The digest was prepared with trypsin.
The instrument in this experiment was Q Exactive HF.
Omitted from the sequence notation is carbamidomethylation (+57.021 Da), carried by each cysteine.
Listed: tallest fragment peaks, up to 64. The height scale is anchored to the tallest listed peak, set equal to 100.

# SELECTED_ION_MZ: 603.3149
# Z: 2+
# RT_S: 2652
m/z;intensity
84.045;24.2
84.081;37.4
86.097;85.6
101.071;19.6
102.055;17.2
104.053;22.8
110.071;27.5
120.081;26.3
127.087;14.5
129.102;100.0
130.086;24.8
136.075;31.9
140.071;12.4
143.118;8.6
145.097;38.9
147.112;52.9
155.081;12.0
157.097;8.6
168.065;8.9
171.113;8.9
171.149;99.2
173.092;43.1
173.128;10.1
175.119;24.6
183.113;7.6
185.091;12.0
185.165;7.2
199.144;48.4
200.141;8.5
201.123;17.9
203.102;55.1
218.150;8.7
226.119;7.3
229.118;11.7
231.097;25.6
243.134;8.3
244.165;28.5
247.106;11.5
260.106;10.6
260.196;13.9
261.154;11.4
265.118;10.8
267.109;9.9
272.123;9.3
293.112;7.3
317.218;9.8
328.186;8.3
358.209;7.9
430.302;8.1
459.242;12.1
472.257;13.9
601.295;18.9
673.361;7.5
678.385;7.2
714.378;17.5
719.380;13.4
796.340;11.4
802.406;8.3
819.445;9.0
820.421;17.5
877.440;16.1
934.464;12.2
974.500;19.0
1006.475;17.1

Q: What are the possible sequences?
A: TAVDSGVCVVAK
Chance of being right: 95%
Not ruled out: none

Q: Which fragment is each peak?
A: 147.112 is y1; 218.150 is y2; 317.218 is y3; 819.445 is y8; 934.464 is y9; 173.092 is b2; 129.102 is y1-H2O; 130.086 is y1-NH3; 200.141 is y2-H2O; 201.123 is y2-NH3; 802.406 is y8-NH3; 155.081 is b2-H2O; 145.097 is a2; 244.165 is a3; 84.081 is imm(K-NH3)
Probable co-eluting peptide: TEGPTCEGIIK [z=2] - 231.097 is b2; 260.196 is y2; 430.302 is y4; 719.380 is y6; 820.421 is y7; 974.500 is y9